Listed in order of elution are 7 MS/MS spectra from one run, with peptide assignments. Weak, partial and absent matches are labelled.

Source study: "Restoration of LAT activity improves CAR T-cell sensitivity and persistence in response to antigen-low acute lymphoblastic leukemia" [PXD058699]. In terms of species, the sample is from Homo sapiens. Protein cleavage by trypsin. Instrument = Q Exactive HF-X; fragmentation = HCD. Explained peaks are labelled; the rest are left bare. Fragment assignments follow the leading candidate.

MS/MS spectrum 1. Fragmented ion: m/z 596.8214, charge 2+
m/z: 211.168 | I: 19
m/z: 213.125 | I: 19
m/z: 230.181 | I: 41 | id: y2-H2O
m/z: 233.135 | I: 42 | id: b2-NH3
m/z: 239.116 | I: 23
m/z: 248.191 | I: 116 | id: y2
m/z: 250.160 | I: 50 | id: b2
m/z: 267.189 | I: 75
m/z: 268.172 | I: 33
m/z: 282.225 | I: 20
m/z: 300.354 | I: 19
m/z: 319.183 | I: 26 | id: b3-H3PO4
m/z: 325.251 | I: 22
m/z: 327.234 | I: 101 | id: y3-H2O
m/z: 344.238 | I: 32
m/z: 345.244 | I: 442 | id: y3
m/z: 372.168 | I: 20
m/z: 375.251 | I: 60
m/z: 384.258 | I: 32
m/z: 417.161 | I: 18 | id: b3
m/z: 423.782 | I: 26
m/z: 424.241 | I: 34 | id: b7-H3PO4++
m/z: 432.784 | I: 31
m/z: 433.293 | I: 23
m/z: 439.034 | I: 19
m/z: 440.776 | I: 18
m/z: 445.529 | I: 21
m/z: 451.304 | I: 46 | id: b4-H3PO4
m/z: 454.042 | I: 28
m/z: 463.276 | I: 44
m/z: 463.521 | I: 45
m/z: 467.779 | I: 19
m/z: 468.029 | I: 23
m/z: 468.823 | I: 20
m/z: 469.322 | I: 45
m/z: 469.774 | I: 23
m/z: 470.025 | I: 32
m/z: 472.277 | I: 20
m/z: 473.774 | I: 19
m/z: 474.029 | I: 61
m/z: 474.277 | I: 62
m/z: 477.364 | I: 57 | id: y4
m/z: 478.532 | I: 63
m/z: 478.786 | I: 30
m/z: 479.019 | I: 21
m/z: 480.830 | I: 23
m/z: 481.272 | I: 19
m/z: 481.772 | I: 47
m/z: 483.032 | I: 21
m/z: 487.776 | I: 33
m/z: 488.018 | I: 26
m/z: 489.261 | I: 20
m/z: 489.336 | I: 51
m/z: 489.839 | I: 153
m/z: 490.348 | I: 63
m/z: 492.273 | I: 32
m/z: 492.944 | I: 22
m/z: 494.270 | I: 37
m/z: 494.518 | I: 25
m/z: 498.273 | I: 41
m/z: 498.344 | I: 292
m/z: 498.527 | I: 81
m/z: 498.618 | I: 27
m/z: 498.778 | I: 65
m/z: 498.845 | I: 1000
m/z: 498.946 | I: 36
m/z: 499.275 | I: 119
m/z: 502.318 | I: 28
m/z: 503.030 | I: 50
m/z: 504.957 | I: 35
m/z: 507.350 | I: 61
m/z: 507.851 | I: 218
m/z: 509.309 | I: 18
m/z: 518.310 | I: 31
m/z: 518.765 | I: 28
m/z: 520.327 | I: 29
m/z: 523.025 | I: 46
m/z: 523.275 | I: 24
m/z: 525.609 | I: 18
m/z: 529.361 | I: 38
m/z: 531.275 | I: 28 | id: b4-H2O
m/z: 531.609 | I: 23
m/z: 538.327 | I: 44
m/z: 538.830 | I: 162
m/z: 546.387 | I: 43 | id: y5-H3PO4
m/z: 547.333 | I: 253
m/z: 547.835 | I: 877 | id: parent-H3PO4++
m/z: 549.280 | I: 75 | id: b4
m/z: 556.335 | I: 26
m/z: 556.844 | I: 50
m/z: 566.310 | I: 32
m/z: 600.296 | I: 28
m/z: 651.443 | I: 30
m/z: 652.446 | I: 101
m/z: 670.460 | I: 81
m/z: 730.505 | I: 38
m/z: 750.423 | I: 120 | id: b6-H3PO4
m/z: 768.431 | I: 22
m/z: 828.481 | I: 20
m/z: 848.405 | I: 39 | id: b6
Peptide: SR[Label:13C(6)]S[Phospho]K[Label:2H(4)]S[Phospho]K[Label:2H(4)]PPK[Label:2H(4)] (95%)
Calculated mass: 1191.6263 Da; Species: Homo sapiens; Observed mass: 1191.628 Da

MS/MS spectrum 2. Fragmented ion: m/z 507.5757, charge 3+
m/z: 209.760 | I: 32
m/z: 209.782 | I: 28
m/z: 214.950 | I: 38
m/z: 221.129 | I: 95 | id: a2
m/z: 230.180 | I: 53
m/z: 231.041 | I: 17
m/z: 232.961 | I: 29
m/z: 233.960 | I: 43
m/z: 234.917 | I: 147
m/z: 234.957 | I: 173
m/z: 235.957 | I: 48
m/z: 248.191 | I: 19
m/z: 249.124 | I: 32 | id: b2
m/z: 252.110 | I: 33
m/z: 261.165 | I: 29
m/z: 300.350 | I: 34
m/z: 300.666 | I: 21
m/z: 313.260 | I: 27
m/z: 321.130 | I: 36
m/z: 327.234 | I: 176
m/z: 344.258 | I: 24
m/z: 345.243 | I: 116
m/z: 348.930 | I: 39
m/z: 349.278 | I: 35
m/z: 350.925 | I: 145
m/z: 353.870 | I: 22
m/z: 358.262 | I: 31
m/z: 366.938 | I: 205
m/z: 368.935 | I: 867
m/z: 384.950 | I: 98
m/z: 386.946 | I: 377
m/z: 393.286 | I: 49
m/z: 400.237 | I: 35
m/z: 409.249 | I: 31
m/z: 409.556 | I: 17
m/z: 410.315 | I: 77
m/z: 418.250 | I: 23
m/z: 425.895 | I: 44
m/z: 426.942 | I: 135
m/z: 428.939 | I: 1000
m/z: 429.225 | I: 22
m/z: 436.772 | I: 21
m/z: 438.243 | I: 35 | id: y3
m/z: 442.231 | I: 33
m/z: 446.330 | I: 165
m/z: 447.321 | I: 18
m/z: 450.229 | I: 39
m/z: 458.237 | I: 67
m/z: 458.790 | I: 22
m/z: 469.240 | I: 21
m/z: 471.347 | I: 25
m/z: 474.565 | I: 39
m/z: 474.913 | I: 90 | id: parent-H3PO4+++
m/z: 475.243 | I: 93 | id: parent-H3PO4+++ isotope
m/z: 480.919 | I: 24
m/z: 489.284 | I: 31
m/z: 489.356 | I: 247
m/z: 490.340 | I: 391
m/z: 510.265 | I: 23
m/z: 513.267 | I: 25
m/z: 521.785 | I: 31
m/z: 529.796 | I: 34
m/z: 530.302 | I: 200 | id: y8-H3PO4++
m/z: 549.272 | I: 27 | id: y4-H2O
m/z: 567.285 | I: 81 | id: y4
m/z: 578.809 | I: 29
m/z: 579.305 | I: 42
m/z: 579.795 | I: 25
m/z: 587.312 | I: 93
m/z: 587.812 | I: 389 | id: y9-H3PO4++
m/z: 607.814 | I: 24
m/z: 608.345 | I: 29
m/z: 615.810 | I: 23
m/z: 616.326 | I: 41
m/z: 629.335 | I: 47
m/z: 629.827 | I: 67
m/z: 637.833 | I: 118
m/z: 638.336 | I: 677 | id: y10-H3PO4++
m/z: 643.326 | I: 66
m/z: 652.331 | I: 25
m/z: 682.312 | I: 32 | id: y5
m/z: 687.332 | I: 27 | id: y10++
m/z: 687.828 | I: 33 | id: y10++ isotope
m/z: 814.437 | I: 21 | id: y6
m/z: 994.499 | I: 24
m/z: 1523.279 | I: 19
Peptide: FTDT[Phospho]R[Label:13C(6)]K[Label:2H(4)]DEQER[Label:13C(6)] (99%)
Calculated mass: 1519.7009 Da; Species: Homo sapiens; Observed mass: 1519.705 Da

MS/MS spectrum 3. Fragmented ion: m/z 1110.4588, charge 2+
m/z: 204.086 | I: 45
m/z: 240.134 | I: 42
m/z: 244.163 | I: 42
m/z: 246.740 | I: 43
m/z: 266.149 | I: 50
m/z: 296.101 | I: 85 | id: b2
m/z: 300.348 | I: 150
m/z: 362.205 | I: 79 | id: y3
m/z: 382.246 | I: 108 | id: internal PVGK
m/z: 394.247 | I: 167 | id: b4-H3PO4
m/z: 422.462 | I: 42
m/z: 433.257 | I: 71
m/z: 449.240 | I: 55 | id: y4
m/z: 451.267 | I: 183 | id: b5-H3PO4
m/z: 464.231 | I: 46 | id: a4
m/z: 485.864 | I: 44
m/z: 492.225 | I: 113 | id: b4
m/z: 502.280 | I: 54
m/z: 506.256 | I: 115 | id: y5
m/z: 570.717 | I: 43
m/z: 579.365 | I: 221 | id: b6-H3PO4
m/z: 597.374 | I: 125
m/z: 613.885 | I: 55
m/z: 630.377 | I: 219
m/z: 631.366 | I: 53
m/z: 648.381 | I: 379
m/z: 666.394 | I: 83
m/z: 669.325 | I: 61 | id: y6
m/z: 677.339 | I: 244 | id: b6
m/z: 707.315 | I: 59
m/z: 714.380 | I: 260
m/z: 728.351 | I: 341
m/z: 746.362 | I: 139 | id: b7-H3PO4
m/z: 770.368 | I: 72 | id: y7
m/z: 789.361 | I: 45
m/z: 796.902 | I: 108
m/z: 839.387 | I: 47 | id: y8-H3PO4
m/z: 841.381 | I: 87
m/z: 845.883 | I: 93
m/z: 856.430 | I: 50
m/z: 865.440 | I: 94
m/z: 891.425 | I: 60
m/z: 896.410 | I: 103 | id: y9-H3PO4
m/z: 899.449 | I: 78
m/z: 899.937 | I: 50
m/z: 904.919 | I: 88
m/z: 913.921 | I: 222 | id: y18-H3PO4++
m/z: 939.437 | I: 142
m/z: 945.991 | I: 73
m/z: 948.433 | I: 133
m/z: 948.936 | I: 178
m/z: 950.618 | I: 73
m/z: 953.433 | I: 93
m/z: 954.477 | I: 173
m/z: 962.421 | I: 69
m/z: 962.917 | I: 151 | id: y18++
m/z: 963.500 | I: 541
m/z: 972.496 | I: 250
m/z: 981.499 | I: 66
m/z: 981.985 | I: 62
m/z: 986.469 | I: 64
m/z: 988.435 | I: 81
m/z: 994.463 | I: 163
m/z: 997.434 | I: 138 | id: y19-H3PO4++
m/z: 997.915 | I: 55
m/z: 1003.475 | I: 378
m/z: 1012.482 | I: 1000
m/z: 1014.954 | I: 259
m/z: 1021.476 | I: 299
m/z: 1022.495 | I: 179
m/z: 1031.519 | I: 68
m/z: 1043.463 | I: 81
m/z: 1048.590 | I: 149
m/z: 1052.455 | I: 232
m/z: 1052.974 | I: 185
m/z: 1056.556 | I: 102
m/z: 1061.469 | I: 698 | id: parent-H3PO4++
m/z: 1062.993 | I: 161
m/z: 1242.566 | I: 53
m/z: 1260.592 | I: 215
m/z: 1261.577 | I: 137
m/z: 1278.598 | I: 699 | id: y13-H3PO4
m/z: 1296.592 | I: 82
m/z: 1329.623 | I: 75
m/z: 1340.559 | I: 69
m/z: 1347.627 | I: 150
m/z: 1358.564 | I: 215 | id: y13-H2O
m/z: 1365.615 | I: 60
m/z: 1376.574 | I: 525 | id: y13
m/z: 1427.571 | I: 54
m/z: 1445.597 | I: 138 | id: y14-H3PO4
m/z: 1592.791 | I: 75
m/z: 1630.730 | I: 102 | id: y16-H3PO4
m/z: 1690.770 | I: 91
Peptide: KS[Phospho]PVGKS[Phospho]PPSTGS[Phospho]TYGSSQK (75%); or KS[Phospho]PVGKS[Phospho]PPS[Phospho]TGSTYGSSQK (10%); or KS[Phospho]PVGKS[Phospho]PPST[Phospho]GSTYGSSQK (5%); or KS[Phospho]PVGKS[Phospho]PPSTGST[Phospho]YGSSQK (5%)
The doubt is over which residue is modified.
Species: Homo sapiens; Observed mass: 2218.903 Da

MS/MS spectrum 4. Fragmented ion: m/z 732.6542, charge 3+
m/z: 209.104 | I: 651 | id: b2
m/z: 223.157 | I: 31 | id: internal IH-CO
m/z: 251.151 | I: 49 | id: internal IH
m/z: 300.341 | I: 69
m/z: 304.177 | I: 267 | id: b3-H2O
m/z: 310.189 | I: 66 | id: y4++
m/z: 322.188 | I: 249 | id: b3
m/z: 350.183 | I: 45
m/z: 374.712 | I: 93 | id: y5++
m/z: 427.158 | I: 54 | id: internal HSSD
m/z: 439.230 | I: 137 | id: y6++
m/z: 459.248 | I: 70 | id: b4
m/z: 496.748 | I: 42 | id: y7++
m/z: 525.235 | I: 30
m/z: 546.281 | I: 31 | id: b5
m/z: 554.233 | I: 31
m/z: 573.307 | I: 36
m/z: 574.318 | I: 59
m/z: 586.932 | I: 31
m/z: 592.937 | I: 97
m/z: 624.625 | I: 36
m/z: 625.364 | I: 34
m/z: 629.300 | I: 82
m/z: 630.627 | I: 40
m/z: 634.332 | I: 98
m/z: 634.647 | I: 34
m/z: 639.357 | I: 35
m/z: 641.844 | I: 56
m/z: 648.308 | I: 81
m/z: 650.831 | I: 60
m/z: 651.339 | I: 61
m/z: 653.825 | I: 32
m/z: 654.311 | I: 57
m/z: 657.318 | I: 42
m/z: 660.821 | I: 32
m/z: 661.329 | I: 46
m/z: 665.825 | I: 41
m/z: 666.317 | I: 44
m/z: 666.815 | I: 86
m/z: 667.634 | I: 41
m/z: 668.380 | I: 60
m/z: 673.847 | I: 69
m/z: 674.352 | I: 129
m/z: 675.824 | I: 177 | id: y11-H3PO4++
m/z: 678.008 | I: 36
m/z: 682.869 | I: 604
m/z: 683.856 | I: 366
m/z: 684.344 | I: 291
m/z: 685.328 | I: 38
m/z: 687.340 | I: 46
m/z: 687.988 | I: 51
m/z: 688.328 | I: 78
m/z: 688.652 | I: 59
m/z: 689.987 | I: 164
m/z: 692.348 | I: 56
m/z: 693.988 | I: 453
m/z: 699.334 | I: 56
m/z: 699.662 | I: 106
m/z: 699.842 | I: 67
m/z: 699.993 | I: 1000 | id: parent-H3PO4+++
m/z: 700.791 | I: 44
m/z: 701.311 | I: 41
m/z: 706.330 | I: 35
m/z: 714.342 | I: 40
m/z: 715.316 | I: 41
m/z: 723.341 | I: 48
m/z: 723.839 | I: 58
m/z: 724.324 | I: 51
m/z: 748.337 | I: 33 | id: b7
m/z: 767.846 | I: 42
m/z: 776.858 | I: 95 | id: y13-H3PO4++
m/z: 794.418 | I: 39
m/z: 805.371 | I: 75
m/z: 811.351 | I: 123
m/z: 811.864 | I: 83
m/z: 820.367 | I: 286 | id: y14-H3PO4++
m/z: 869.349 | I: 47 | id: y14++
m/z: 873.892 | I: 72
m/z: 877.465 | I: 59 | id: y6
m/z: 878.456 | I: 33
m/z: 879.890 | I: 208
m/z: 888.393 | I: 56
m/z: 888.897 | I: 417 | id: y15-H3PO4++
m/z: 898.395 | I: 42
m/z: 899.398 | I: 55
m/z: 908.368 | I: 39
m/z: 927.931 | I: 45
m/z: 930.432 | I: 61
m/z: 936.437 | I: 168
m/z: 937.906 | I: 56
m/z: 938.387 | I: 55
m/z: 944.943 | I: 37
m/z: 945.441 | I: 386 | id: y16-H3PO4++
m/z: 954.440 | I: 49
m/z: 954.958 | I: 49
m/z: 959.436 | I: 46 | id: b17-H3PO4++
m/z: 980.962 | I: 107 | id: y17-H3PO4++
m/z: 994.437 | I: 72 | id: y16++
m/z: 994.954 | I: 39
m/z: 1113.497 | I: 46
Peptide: HAIHSSDT[Phospho]TSSDEER[Label:13C(6)]FER[Label:13C(6)] (35%); or HAIHSSDTTSS[Phospho]DEER[Label:13C(6)]FER[Label:13C(6)] (30%); or HAIHSSDTTS[Phospho]SDEER[Label:13C(6)]FER[Label:13C(6)] (20%); or HAIHSSDTT[Phospho]SSDEER[Label:13C(6)]FER[Label:13C(6)] (10%)
The doubt is over which residue is modified.
Species: Homo sapiens; Observed mass: 2194.941 Da

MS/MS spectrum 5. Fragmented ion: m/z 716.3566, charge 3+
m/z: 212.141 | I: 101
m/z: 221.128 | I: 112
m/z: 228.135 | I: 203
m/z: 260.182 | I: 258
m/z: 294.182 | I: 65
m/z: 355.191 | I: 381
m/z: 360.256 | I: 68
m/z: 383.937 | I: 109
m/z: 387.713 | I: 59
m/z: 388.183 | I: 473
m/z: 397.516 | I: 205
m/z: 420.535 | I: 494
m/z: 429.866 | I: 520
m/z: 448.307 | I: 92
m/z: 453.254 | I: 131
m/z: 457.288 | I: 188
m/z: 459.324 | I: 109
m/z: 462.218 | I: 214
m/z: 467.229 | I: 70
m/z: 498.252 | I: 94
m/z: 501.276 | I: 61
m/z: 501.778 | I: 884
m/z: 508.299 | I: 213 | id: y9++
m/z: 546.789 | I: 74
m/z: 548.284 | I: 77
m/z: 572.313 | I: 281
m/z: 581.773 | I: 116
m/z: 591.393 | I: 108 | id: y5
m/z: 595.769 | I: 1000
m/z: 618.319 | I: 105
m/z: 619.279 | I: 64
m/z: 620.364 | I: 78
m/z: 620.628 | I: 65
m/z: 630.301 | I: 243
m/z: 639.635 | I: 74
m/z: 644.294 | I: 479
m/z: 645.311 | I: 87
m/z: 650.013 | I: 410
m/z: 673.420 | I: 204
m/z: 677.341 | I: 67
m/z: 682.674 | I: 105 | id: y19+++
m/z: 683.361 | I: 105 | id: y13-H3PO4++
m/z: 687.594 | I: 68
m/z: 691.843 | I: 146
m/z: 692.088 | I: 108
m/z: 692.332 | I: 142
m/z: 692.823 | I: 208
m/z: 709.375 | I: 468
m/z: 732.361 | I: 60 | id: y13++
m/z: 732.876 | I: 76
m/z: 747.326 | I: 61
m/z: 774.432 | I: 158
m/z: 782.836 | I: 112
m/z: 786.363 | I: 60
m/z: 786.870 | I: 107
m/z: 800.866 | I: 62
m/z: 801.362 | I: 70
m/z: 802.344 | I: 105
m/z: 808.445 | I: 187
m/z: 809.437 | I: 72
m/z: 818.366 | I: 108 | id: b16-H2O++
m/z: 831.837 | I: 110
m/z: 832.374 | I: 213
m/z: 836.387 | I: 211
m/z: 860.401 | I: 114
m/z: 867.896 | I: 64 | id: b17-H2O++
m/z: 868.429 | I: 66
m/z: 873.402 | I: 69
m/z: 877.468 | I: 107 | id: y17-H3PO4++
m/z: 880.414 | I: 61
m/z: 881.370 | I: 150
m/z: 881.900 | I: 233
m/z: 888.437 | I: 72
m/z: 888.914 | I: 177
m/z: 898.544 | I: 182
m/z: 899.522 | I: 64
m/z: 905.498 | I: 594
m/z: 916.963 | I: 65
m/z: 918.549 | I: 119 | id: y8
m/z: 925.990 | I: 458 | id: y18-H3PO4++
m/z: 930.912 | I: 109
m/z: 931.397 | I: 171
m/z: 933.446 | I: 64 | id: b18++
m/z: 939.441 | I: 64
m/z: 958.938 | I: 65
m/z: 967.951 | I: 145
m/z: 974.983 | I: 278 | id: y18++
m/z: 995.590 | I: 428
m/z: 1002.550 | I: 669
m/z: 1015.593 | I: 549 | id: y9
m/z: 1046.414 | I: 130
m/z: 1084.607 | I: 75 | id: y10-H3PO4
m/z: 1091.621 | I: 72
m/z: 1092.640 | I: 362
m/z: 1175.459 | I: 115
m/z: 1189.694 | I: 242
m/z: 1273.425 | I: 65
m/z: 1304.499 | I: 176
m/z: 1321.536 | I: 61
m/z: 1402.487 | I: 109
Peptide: TPPSTTVGSHS[Phospho]PPETPVLTR[Label:13C(6)] (60%); or TPPSTTVGS[Phospho]HSPPETPVLTR[Label:13C(6)] (15%)
The doubt is over which residue is modified.
Observed mass: 2146.048 Da

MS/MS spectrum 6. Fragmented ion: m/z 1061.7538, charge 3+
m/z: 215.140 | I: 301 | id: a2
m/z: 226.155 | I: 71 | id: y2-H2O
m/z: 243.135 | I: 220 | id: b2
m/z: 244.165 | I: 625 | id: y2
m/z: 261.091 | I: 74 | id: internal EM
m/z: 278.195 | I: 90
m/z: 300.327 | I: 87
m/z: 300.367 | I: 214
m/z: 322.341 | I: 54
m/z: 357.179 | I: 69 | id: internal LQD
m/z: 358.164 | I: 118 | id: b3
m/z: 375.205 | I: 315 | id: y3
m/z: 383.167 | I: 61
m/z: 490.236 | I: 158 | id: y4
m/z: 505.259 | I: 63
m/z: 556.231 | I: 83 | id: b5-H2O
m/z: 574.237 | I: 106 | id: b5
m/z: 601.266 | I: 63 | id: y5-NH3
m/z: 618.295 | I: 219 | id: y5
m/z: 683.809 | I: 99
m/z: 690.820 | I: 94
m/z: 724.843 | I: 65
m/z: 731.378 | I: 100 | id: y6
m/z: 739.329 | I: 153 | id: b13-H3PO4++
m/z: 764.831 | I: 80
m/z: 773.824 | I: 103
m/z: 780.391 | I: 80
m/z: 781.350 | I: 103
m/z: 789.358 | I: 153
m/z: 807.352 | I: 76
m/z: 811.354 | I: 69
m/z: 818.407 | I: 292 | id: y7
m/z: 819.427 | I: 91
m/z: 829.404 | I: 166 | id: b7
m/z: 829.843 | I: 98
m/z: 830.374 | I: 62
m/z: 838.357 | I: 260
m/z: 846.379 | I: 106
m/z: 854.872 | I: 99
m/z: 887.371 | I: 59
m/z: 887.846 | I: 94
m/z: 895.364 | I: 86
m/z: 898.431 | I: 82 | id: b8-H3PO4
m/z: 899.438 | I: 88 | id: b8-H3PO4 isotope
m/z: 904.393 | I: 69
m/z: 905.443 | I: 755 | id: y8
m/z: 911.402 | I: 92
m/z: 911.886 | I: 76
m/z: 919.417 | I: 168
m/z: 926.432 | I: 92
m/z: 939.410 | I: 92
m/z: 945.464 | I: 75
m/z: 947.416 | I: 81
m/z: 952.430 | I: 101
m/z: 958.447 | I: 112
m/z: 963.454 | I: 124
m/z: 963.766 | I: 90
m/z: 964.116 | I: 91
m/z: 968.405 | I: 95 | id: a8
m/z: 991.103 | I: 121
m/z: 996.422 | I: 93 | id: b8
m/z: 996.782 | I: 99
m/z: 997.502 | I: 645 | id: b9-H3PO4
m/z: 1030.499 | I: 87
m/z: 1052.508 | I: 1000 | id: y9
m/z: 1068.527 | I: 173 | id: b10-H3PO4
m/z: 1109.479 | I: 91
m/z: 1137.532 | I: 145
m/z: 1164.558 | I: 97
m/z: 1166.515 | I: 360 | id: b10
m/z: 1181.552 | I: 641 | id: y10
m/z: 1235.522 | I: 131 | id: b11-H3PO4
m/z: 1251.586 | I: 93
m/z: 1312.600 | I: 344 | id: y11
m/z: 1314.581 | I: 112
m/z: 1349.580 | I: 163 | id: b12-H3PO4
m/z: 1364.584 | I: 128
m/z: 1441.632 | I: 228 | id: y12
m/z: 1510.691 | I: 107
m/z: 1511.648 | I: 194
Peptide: LEDSEVRS[Phospho]VAS[Phospho]NQS[Phospho]EMEFSSLQDMPK (95%)
Calculated mass: 3182.2264 Da; Species: Homo sapiens; Observed mass: 3182.240 Da

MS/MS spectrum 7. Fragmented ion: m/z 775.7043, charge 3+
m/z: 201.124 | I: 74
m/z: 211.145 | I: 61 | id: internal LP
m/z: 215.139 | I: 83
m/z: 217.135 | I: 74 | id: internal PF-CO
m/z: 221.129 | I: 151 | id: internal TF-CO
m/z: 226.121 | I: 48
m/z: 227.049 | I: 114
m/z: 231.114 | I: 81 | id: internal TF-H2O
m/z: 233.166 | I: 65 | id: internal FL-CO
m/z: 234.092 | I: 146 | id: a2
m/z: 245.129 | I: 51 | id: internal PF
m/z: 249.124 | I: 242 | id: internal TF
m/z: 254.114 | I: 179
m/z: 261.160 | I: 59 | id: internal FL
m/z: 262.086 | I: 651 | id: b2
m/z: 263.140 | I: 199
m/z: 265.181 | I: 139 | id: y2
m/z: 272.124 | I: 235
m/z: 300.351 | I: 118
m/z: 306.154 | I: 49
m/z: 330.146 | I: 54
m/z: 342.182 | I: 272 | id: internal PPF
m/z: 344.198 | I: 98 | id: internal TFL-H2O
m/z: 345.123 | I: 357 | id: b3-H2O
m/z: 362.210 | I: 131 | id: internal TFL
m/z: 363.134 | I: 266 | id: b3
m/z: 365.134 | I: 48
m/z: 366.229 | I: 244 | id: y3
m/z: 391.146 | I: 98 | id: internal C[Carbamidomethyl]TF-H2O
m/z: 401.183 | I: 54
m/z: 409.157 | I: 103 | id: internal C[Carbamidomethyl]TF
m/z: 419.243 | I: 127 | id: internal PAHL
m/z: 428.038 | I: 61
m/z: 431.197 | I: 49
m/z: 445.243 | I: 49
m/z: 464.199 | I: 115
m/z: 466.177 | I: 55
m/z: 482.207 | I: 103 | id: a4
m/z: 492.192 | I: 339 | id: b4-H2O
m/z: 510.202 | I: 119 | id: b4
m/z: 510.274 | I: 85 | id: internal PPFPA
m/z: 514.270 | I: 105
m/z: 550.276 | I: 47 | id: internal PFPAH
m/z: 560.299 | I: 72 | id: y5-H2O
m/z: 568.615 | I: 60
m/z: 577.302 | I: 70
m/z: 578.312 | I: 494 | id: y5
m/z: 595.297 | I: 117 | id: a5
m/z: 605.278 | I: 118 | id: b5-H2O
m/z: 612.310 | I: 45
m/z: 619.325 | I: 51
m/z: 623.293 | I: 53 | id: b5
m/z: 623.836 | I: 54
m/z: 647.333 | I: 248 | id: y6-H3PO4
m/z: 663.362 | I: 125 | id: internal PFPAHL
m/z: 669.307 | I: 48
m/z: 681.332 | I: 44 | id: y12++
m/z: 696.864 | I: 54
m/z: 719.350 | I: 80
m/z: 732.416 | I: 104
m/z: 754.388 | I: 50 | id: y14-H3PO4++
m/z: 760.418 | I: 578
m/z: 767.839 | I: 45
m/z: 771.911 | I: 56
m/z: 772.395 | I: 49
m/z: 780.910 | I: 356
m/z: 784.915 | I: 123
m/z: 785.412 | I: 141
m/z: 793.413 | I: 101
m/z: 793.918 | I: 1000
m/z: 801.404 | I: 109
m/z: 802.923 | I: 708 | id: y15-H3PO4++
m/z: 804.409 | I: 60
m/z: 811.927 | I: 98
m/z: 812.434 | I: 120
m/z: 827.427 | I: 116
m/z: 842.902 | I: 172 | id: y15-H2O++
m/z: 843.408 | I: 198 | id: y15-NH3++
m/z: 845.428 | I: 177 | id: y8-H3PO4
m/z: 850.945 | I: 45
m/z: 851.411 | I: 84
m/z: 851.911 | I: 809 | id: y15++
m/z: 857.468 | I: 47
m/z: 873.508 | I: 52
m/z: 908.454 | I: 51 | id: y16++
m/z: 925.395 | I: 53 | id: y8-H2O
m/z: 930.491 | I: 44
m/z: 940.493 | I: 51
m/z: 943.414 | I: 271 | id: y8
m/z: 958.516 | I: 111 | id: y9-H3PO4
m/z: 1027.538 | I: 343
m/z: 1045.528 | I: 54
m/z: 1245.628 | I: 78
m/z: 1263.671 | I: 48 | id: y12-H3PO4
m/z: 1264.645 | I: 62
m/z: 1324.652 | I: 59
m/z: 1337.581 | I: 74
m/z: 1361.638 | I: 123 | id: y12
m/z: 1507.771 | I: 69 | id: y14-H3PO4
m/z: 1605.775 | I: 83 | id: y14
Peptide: TC[Carbamidomethyl]TFLPPFPAHLPTS[Phospho]PDTNK[Label:2H(4)] (98%)
Calculated mass: 2324.0850 Da; Species: Homo sapiens; Observed mass: 2324.091 Da